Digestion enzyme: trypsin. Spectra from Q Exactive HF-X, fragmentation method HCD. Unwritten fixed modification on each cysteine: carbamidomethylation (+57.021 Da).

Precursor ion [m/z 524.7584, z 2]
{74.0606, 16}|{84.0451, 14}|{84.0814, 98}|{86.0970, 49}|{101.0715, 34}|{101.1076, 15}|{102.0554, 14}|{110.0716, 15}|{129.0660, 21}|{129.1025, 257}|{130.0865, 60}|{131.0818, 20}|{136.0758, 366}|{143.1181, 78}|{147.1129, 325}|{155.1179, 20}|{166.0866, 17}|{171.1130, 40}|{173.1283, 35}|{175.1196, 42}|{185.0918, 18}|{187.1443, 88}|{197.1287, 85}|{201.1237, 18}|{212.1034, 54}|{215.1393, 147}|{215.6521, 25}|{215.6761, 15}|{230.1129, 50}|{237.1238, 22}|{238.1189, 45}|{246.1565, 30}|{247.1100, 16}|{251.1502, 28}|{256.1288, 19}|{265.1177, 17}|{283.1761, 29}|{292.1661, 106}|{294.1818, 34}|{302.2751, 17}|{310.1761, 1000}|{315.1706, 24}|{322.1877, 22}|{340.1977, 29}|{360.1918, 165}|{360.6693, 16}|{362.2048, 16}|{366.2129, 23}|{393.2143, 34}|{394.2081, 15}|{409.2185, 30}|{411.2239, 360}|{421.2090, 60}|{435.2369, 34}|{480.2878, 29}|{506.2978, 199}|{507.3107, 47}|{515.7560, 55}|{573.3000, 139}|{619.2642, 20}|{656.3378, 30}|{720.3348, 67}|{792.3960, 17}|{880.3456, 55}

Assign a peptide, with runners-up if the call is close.
GATVM[+15.9949]PNGTGK, 99%

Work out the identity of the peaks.
mz,ion
74.0606,imm T
84.0814,imm K-17
101.0715,a2
101.1076,imm K
129.0660,b2
129.1025,y1-18
130.0865,y1-17
147.1129,y1
212.1034,b3-18
230.1129,b3
360.6693,y7^2
362.2048,y4
515.7560,parent-18^2
573.3000,y6
656.3378,y7-64
720.3348,y7

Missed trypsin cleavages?
No missed cleavages.

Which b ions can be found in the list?
b2 and b3.

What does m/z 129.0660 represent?
The identity of the m/z 129.0660 peak is b2: the first 2 residues (GA), charge 1+.

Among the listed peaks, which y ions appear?
y1, y4, y6 and y7.